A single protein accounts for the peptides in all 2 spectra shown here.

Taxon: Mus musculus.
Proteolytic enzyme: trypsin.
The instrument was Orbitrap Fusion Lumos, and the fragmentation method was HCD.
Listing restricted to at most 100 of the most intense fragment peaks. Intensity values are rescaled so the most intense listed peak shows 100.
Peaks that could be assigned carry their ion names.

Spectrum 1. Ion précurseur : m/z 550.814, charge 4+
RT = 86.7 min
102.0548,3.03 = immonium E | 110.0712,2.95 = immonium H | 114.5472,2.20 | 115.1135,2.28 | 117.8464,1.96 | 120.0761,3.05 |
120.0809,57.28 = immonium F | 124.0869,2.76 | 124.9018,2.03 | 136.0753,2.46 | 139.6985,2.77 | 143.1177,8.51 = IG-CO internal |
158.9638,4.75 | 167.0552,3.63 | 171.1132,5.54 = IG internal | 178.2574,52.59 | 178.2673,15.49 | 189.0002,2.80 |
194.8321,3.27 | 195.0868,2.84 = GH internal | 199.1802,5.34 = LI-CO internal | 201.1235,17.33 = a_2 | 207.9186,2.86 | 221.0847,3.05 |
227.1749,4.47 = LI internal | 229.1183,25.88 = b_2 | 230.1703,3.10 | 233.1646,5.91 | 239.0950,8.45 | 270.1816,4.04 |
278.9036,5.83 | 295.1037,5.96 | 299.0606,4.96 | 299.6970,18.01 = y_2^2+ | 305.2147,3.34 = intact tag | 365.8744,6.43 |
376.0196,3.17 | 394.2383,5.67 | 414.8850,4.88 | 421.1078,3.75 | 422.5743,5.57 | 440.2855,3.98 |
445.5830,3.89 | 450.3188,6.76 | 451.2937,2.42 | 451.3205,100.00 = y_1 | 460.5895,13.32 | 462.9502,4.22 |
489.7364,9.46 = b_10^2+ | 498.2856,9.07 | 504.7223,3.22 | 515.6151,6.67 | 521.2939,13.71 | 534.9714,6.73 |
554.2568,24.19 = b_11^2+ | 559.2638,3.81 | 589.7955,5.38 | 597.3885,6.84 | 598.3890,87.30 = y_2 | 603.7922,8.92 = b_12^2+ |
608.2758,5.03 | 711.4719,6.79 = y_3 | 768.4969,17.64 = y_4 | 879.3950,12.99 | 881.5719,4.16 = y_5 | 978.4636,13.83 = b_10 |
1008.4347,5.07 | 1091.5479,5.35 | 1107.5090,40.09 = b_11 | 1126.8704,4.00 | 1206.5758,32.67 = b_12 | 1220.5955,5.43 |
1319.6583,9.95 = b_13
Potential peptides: {"VEADLAGHGQEVLIGLFK[+304.2071]": "firm, 99%"}

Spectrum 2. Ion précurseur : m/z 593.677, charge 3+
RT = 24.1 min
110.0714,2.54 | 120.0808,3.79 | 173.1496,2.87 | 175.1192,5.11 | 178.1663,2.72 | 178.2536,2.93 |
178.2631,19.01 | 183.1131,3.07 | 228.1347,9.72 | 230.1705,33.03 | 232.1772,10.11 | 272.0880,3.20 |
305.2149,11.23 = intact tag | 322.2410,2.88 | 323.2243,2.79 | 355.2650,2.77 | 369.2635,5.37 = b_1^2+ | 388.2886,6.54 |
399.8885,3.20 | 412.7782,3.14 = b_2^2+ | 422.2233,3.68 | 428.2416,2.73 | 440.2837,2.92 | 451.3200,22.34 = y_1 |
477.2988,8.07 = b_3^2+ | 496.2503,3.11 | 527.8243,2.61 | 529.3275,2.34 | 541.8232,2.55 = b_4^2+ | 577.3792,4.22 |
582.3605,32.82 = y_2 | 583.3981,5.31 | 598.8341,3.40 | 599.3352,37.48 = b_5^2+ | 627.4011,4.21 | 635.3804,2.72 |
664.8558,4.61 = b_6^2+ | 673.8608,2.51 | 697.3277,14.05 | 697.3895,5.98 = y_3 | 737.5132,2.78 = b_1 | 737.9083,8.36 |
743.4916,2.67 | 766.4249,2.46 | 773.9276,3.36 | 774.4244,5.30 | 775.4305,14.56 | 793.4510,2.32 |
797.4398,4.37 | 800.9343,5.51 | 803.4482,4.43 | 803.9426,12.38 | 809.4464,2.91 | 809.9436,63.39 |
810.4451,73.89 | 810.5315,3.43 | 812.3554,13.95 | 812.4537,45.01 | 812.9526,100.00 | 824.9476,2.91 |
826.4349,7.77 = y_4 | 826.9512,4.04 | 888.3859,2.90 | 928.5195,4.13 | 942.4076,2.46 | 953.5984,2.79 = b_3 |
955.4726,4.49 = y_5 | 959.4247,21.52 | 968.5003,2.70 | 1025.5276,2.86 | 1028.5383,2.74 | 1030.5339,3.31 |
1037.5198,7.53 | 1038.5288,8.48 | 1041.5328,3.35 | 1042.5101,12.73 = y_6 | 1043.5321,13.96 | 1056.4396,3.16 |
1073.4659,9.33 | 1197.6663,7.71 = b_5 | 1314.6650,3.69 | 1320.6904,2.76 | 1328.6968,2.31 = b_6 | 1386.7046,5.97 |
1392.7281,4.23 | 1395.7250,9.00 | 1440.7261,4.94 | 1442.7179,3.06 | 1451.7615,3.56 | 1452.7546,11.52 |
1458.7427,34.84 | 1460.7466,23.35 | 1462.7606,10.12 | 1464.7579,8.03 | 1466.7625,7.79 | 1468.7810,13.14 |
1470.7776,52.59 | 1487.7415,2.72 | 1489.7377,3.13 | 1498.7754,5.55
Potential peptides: {"[+304.2071]-K[+304.2071]SEEDMK[+304.2071]": "firm, 99%"}

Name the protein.
Myoglobin (Mb, P04247).

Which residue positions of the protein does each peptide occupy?
VEADLAGHGQEVLIGLFK (18-35), KSEEDMK (51-57).

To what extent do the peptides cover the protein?
Out of 154 residues, 25; that is 16%.